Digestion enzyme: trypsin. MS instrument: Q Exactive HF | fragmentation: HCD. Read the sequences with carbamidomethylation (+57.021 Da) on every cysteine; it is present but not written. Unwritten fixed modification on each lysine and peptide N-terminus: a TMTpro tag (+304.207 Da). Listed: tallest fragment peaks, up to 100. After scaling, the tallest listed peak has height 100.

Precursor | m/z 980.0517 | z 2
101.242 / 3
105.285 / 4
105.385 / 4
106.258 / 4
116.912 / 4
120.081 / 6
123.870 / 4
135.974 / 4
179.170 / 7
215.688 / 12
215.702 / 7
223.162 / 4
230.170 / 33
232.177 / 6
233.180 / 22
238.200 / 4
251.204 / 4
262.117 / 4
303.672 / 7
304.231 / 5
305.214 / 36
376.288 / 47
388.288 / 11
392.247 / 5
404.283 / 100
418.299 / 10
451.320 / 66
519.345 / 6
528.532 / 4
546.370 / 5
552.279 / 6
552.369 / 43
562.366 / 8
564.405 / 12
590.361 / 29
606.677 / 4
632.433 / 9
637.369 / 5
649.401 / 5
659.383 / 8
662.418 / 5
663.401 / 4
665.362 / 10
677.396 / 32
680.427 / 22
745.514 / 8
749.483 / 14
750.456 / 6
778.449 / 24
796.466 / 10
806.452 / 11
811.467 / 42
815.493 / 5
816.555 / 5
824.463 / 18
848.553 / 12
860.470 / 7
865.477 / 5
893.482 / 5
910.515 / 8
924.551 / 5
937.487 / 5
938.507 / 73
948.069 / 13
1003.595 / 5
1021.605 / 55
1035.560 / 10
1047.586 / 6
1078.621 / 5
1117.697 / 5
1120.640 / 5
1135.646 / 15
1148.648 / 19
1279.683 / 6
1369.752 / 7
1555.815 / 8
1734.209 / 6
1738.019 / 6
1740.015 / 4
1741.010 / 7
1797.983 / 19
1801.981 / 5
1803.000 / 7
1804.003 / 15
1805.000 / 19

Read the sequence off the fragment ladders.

The neutral mass calculated from the precursor m/z 980.0517 and charge 2+ is 1958.089 Da.

The y series goes from the C-terminus, and its starting value is water plus a proton (19.018):
y1 451.320: +432.302 = K(+304.21)
y2 552.369: +101.049 = T
y3 680.427: +128.058 = Q
y4 811.467: +131.040 = M
y5 924.551: +113.084 = L/I
y6 1021.605: +97.054 = P
y7 1135.646: +114.041 = N
y9 1369.752: +234.106 = a gap that could be A + Y, or F + S, or H + P
y10 1555.815: +186.063 = W
Mass difference, last y ion to MH+: 403.28 = V with the terminal +304.21

Start at 1.007 (a proton) and follow the b series from the N-terminus:
b1 404.283: +403.276 = V with the terminal +304.21
b2 590.361: +186.078 = W
b3 677.396: +87.035 = S
b4 824.463: +147.067 = F
b5 938.507: +114.044 = N
b6 1035.560: +97.053 = P
b7 1148.648: +113.088 = L/I
b8 1279.683: +131.035 = M
Subtracting water and the last b ion from MH+: 661.40 = residues left unassigned

Peptide: VWSFNPIMQTK | calculated mass: 1958.094 Da. These steps cannot tell L from I.

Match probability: 0.99
Peak identities: immonium F at 120.081, int FN at 262.117, whole tag at 305.214, a1 at 376.288, b1 at 404.283, y1 at 451.320, y2 at 552.369, a2 at 562.366, b2 at 590.361, a3 at 649.401, b3-18 at 659.383, y3-18 at 662.418, y3-17 at 663.401, b3 at 677.396, y3 at 680.427, a4 at 796.466, b4-18 at 806.452, y4 at 811.467, b4 at 824.463, a5 at 910.515, y5 at 924.551, b5 at 938.507, y6-18 at 1003.595, y6 at 1021.605, b6 at 1035.560, y7 at 1135.646, b7 at 1148.648, b8 at 1279.683, y9 at 1369.752, y10 at 1555.815